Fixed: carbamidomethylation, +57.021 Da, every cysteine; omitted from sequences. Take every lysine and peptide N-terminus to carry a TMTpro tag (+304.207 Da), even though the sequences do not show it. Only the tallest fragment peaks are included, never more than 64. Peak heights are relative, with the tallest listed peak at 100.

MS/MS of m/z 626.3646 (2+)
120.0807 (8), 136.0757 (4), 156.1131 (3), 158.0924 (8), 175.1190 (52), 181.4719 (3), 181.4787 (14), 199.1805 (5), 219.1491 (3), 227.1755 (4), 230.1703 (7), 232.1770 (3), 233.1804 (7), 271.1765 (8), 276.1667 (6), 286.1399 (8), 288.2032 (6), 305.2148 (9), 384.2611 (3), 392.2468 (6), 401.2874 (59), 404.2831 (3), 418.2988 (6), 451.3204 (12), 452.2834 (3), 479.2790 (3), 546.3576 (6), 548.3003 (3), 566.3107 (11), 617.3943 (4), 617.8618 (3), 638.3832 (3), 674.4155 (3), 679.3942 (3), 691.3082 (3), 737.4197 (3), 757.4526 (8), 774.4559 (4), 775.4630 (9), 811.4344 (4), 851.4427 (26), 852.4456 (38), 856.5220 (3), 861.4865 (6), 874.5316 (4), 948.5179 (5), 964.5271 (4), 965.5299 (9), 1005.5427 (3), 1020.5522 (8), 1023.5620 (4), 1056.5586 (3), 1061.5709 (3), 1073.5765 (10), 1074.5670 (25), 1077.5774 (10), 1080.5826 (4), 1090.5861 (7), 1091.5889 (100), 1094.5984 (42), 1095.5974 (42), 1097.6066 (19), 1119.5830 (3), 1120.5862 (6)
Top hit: SSSLGDLLR [99%]
Theoretical neutral mass: 1250.7155 Da; Mass error: -0.7 ppm; Matched intensity: 30%; Bonds covered: 7 of 8; From protein: Pleckstrin homology domain-containing family O member 2 (Plekho2, Q8K124); Protein positions: 393-401; Species: Mus musculus; Observed mass: 1250.715 Da; Stretches of unproven order: G5-D6
What each peak is: y1-NH3+ at 158.09, y1+ at 175.12, y2-NH3+ at 271.18, int LGD at 286.14, y2+ at 288.20, tag ion at 305.21, y3-NH3+ at 384.26, b1+ at 392.25, y3+ at 401.29, b2+ at 479.28, b3-H2O+ at 548.30, b3+ at 566.31, b4+ at 679.39, b6+ at 851.44, b7+ at 964.53

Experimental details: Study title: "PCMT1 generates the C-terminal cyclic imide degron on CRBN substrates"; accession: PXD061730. The study covers Homo sapiens and Mus musculus. Experimental condition: run type: fraction series; material: hippocampus; tmt channels: wild type and Crbn knockout mice (4 each); fraction: 14. Digestion protease: trypsin. Run on Orbitrap Eclipse, fragmented with HCD.